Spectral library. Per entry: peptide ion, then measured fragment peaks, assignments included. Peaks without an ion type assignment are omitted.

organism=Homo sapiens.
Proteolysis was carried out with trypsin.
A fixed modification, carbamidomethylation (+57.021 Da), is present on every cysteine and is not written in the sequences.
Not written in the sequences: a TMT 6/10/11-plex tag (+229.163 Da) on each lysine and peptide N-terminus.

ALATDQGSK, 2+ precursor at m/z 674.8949
230.17=1.00 = tag ion
273.21=0.11 = a1+
301.21=0.37 = b1+
414.29=0.31 = b2+
485.33=0.27 = b3+
520.33=0.09 = y3+
648.39=0.31 = y4+
701.41=0.37 = b5+
763.42=0.10 = y5+
935.50=0.10 = y7+
Reliability: 99%

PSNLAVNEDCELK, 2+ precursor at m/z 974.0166
230.17=1.00 = tag ion
376.28=0.56 = y1+
489.36=0.15 = y2+
528.30=0.22 = b3+
641.38=0.27 = b4+
712.42=0.50 = b5+
811.48=0.24 = b6+
Reliability: 99%

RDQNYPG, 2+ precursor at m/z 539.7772
136.08=0.71 = immonium Y
173.09=1.00 = y2+
230.17=0.11 = tag ion
243.11=0.02 = internal-QN
261.12=0.02 = internal-YP
336.15=0.03 = y3+
363.69=0.06 = b4-NH3++
372.20=0.17 = b4++
386.27=0.02 = b1+
453.73=0.03 = b5++
484.27=0.15 = b2-NH3+
501.30=0.13 = b2+
612.33=0.18 = b3-NH3+
629.36=0.03 = b3+
715.41=0.09 = a4+
726.37=0.31 = b4-NH3+
743.40=0.30 = b4+
878.47=0.32 = a5+
889.44=0.03 = b5-NH3+
906.46=0.04 = b5+
Reliability: 90%